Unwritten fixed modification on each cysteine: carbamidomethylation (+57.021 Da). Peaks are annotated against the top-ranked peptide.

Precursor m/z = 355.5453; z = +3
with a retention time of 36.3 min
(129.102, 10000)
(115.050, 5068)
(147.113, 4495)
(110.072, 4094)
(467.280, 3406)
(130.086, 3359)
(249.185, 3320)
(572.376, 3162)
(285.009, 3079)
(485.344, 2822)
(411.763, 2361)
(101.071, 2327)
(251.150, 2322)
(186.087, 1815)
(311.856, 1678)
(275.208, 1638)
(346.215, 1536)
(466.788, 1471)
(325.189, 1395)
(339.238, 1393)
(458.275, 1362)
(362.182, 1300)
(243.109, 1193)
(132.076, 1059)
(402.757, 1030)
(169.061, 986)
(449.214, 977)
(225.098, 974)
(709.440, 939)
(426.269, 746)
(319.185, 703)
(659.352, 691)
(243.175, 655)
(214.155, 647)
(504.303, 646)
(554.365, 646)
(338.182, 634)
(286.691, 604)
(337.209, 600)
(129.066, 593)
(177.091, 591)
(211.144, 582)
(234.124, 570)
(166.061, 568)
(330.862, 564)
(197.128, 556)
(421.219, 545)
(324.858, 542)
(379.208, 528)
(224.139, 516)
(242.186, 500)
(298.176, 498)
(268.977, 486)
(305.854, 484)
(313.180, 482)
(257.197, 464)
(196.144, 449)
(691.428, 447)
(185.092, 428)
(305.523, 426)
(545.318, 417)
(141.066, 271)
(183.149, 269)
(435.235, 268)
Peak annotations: {"147.113": "y1 +K", "275.208": "y2 +K", "485.344": "y4 +PL", "243.175": "y4^2", "572.376": "y5 +S", "286.691": "y5^2", "709.440": "y6 +H", "411.763": "y7^2 +L", "504.303": "y9^2 +GQ", "115.050": "b2 +GG", "243.109": "b3 +Q", "129.102": "y1-18", "130.086": "y1-17", "257.197": "y2-18", "554.365": "y5-18", "691.428": "y6-18", "346.215": "y6-18^2", "402.757": "y7-18^2", "466.788": "y8-18^2", "467.280": "y8-17^2", "225.098": "b3-18", "338.182": "b4-18", "183.149": "int(PL-28)", "185.092": "int(SP)", "186.087": "int(GQ)", "211.144": "int(PL)", "242.186": "int(LK)", "251.150": "int(LH)", "298.176": "int(SPL)", "339.238": "int(PLK)", "379.208": "int(QLH)", "426.269": "int(SPLK)", "435.235": "int(LHSP)", "101.071": "Imm-Q", "110.072": "Imm-H"}
Best candidate: GGQLHSPLKK
ID confidence: secure, 99%
Molecular formula: C47H81N15O13; Monoisotopic mass: 1063.6138 Da; Precursor mass error: +0.2 ppm; Protein's organism: Homo sapiens; Order taken from the database: P7-L8

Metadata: Organism(s): Homo sapiens. Sample details: material: ejaculated spermatozoa. The protein sample was treated with trypsin for digestion. Fragmented by HCD.